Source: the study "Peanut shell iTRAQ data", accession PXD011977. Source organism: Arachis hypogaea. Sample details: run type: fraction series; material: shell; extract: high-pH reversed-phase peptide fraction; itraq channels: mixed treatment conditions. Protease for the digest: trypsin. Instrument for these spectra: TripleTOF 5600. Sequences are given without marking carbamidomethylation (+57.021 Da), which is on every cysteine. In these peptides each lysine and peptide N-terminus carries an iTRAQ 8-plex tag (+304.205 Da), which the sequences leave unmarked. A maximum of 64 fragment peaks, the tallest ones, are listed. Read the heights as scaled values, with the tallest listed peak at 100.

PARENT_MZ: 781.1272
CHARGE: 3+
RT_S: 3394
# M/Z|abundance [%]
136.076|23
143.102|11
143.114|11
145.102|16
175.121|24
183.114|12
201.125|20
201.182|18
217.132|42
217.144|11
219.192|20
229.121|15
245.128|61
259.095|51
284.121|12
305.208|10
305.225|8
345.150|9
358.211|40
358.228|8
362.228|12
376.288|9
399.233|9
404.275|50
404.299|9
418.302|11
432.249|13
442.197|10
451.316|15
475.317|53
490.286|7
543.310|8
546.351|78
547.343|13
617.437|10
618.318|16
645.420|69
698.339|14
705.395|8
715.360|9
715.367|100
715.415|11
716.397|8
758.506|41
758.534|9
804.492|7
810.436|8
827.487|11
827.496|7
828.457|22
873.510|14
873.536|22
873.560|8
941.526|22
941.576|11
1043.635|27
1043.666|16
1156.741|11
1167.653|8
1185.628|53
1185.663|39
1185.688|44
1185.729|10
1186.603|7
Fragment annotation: y_1 (175.121), y_4 (432.249), y_6 (618.318), y_7 (715.367), y_8 (828.457), y_9 (941.526), y_11 (1185.663), b_1 (404.275), b_2 (475.317), b_3 (546.351), b_4 (645.420), b_5 (758.506), b_6 (873.536), b_8 (1043.635), b_9 (1156.741), y_7-NH3 (698.339), y_8-H2O (810.436), y_11-H2O (1167.653), a_1 (376.288), internal PF-CO (217.132), internal PF (245.128), internal PGE (284.121), internal IPF (358.211)
Sequence: VAAVIN(+0.98)LGIPFILPGESAVR
Est. probability: 0.99
Molecular formula: C102[13C]7H181N26[15N]O29
Backbone bonds with an ion: 14 of 19
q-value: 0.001